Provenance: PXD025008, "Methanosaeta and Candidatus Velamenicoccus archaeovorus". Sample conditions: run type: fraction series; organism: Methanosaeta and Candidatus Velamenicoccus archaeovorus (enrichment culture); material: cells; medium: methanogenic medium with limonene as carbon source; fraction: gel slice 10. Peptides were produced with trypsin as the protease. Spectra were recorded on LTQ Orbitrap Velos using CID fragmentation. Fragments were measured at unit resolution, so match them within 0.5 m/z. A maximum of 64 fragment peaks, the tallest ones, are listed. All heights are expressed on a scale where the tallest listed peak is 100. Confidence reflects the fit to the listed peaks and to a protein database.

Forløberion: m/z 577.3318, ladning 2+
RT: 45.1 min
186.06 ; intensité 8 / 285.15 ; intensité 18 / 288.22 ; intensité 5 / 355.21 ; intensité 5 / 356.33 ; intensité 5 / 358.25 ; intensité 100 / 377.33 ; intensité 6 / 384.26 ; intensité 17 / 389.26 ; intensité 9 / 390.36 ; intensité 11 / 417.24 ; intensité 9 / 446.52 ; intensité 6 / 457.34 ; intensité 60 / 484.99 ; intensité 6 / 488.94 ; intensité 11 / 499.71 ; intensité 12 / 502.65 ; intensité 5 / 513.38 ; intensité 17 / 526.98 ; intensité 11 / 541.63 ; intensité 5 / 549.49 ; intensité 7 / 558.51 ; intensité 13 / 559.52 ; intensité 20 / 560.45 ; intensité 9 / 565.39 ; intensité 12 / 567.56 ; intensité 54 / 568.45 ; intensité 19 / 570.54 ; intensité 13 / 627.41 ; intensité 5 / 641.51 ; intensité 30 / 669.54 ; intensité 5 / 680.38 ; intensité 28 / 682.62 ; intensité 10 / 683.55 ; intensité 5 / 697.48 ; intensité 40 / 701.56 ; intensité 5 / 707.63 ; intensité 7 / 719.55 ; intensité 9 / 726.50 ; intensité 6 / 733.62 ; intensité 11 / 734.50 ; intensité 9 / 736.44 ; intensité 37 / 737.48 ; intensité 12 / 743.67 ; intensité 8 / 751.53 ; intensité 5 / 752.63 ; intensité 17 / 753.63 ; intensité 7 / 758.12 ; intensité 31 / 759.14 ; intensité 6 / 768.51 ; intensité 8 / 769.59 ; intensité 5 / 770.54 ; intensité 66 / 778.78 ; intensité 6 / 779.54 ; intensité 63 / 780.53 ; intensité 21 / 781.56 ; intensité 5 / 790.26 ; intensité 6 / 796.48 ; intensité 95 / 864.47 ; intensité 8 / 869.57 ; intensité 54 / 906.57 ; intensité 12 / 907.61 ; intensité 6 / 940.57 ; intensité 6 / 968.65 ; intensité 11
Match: ANVVEALVPGGK [99%]
Modifications: none | Monoisotopic mass: 1152.6503 Da | Precursor error: -1.1 ppm | Backbone bonds with an ion: 7 of 11 | Neutral mass: 1152.649 Da
Identified fragments:
mz,ion
358.25,y4
796.48,b8
770.54,y8
457.34,y5
869.57,y9
697.48,b7
641.51,y7
680.38,b7-NH3
285.15,b3
384.26,b4
513.38,b5
570.54,y6
968.65,y10
186.06,b2
768.51,a8
484.99,y10++
356.33,a4
669.54,a7